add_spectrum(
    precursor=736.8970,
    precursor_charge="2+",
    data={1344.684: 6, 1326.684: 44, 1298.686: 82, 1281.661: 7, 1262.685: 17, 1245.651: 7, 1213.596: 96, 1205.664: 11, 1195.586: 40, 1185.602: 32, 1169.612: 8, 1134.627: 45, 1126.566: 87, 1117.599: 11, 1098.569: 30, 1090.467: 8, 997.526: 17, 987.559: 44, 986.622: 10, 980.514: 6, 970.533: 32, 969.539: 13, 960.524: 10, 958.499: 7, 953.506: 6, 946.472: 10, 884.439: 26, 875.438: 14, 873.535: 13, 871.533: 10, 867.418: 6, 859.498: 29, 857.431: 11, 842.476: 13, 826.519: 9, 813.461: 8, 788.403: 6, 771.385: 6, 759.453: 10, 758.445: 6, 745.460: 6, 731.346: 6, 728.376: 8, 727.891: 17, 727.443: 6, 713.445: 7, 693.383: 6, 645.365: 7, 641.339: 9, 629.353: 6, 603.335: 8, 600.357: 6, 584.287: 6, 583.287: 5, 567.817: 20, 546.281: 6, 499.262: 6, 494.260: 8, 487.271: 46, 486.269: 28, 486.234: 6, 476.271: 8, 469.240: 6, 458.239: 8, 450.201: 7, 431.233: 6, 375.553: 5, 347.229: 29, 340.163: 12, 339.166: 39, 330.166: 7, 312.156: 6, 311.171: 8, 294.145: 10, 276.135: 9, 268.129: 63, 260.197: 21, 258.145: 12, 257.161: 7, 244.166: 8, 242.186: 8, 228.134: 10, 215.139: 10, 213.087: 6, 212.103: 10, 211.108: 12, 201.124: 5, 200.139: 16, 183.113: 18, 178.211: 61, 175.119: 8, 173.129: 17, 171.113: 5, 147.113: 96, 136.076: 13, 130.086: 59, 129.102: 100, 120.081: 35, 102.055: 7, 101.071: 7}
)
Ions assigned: 102.055 (E immonium); 129.102 (y_1-H2O); 130.086 (y_1-NH3); 147.113 (y_1); 183.113 (b_2-NH3); 200.139 (b_2); 242.186 (y_2-H2O); 260.197 (y_2); 311.171 (b_3-H2O); 312.156 (b_3-NH3); 727.891 (parent-H2O^2+); 728.376 (parent-NH3^2+); 1185.602 (a_10); 1195.586 (b_10-H2O); 1213.596 (b_10); 1262.685 (b_11-CH4SO); 1298.686 (a_11); 1326.684 (b_11); 1344.684 (y_11)
Candidates, best first:
* KAEETTM[Oxidation]HRLIK (0.99)
PTMs: oxidation on M7
Formula: C62H109N19O20S
Theoretical neutral mass: 1471.7817 Da
Error: -1.5 ppm
Explained intensity: 37%
Measured neutral mass: 1471.779 Da
Order not fixed by the main ion series: E3-L10

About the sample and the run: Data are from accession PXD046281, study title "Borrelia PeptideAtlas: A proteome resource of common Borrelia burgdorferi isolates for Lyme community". This sample is of Borreliella burgdorferi origin. Experimental condition: run type: fraction series; strain: B31-5A4; extract: total proteome, high pH reversed-phase fractionation; fraction: fraction 11.